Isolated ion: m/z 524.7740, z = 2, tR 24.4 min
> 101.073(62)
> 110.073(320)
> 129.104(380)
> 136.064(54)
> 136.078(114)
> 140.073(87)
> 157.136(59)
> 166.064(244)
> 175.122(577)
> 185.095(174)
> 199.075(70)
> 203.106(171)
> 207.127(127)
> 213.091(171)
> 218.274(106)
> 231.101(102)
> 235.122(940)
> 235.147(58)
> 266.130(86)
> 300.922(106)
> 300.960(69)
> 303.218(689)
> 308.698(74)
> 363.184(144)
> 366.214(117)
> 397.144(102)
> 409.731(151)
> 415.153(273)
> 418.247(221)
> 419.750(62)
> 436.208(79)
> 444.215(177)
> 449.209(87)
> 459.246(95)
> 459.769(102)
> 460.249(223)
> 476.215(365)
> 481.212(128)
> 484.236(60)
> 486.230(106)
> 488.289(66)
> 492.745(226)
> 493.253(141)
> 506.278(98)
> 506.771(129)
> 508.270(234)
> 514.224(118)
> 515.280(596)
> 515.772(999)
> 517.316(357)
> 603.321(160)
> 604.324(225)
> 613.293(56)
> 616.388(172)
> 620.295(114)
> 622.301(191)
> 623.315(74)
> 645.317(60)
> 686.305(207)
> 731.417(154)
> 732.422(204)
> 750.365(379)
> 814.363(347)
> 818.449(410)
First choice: ETSDVVDKR (near certain, 99%)
Calculated monoisotopic mass: 1047.5197 Da | Precursor mass error: +13.1 ppm | Explained intensity: 39% | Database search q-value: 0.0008 | Source protein: Guanylate kinase (gmk, A0A1D2LYA5) | Protein positions: 141-149 | Protein's organism: Brochothrix thermosphacta | Peptide ends: one end was not made by the enzyme
Peak assignments:
175.122 → y1
303.218 → y2
418.247 → y3
517.316 → y4
616.388 → y5
308.698 → y5++
731.417 → y6
366.214 → y6++
818.449 → y7
409.731 → y7++
460.249 → y8++
231.101 → b2
213.091 → b2-H2O
415.153 → b4-H2O
514.224 → b5-H2O
613.293 → b6-H2O
203.106 → a2
515.772 → precursor-H2O++

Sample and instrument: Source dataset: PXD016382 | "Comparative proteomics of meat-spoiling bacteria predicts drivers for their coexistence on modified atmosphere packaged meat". The proteins underwent trypsin digestion. Mass spectrometer: Q Exactive HF-X. Fragmentation method: HCD.